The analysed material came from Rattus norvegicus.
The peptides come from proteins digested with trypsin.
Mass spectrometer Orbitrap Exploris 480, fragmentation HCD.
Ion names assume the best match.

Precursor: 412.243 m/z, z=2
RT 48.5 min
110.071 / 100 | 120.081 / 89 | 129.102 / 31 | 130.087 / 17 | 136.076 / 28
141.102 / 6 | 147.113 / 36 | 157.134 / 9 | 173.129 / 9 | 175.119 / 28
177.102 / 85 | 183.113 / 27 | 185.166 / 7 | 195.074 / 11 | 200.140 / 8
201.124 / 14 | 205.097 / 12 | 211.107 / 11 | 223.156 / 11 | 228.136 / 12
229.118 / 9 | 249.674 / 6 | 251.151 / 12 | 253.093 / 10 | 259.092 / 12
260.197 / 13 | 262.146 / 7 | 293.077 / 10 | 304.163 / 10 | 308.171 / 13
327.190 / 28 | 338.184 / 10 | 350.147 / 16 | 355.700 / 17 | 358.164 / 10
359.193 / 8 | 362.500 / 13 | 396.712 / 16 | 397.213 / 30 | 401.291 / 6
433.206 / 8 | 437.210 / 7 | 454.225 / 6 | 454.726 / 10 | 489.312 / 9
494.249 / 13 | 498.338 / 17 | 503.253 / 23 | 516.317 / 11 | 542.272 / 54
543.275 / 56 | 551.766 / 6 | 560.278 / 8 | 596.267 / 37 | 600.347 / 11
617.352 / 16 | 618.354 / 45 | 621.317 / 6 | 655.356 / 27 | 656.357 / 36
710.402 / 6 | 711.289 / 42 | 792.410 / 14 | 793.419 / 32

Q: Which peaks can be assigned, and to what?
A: {"y1+ +R": 175.119, "y4+ +EVL": 516.317, "y6+ +HG": 710.402, "y6++": 355.700, "b2+ +LH": 251.151, "b3+ +G": 308.171, "b4+ +E": 437.210, "a2+": 223.156, "H immonium": 110.071}

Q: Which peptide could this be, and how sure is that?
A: LHGEVLR
Reliability: fairly high
Other contenders: LHGEVIR - very low

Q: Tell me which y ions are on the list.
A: y1, y4 and y6.

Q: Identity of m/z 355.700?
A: The annotation at m/z 355.700 is y6++, which stands for the last 6 residues (HGEVLR), charge 2+.

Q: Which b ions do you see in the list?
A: b2, b3 and b4.